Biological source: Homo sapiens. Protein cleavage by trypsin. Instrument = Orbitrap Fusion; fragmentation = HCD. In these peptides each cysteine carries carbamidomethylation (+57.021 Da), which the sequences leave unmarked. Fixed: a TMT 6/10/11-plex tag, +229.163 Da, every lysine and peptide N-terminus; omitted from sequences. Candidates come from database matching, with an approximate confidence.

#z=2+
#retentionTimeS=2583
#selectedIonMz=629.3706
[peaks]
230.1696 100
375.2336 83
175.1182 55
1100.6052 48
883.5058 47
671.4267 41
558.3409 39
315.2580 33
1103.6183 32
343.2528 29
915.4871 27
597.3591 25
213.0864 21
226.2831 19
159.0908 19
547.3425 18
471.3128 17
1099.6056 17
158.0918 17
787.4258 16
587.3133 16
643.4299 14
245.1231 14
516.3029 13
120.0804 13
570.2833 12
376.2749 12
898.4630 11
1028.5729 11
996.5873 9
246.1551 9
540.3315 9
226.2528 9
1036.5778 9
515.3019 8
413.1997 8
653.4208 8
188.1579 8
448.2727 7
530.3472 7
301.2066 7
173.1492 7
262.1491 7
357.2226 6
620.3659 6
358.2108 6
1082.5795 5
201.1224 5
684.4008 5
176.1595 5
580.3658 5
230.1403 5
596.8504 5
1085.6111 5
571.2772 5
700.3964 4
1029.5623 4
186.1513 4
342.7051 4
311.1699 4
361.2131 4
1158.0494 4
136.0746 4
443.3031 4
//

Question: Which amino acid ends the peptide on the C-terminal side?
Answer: Arginine, written R.

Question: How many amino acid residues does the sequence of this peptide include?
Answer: The peptide is 9 residues long.

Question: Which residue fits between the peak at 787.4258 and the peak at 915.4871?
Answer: Gap 128.0613: glutamine (Q), residue mass 128.0586.

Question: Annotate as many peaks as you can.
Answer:
- 230.1696: whole tag
- 375.2336: y3
- 175.1182: y1
- 883.5058: b6
- 671.4267: b4
- 558.3409: b3
- 315.2580: a1
- 343.2528: b1
- 915.4871: y8
- 213.0864: internal PD
- 471.3128: b2
- 158.0918: y1-17
- 787.4258: y7
- 587.3133: y5
- 643.4299: a4
- 245.1231: y2-17
- 570.2833: y5-17
- 898.4630: y8-17
- 996.5873: b7
- 540.3315: b3-18
- 413.1997: internal SLPD
- 653.4208: b4-18
- 530.3472: a3
- 262.1491: y2
- 357.2226: y3-18
- 620.3659: prec-18^2+
- 358.2108: y3-17
- 201.1224: internal SL
- 700.3964: y6

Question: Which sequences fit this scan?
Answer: IQSLPDLSR - 0.99

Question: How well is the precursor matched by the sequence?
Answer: m/z (calc) = 629.3718; error = -2.0 ppm.

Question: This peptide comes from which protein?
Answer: Regulation of nuclear pre-mRNA domain-containing protein 1A (RPRD1A, Q96P16), residues 283 to 291.

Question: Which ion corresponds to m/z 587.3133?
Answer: m/z 587.3133 is assigned as y5, that is, the last 5 residues (PDLSR), charge 1+.

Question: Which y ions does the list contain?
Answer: y1, y2, y3, y5, y6, y7 and y8.